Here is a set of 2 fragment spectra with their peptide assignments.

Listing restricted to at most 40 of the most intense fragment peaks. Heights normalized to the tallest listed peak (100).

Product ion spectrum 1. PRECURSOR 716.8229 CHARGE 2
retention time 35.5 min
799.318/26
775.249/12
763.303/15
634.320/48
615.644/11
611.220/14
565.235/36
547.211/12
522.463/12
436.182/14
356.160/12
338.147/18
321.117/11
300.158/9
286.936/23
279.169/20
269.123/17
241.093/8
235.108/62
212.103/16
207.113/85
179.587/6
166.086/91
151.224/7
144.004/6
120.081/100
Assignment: SFSGGFDTPNGSLF
Estimated confidence: 90%
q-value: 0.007 | Precursor neutral mass: 1431.631 Da | Specificity: one end was not made by the enzyme | Residues the ladder does not order: S1-F2, S3-G5, F6-T8, P9-S12
Interpreted peaks: {"F immonium": 120.081, "y1": 166.086, "a2": 207.113, "b2": 235.108, "y6": 634.320, "b6-H2O": 565.235, "b8": 799.318, "y2": 279.169, "internal-PNG": 269.123, "internal-PN": 212.103, "b5": 436.182}

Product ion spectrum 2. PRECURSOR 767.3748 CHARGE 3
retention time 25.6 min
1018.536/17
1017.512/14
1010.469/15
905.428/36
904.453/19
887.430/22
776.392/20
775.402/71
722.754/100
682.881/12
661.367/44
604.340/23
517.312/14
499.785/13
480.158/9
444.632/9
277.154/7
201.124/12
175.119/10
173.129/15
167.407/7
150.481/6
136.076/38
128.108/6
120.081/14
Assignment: VTNSGADKGAAFYLEN[Deamidated]GSGTIAR
Estimated confidence: 90%
Precursor neutral mass: 2299.103 Da | Residues the ladder does not order: V1-T2, N3-Y13, G19-A22
Interpreted peaks: {"y7": 661.367, "Y immonium": 136.076, "y9": 905.428, "y6": 604.340, "y9-H2O": 887.430, "y8": 776.392, "y10": 1018.536, "a2": 173.129, "y5": 517.312, "F immonium": 120.081, "b2": 201.124, "y1": 175.119, "internal-YL": 277.154}

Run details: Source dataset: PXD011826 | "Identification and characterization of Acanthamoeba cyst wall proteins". Sampled organism(s): Acanthamoeba castellanii str. Neff. Proteomic identification of cyst wall proteins of Acanthamoeba castellanii from purified mature cyst walls. Biological replicates were digested in solution or in gel with trypsin or chymotrypsin and analysed by LC-MS/MS to identify lectin families. Digestion protease: trypsin.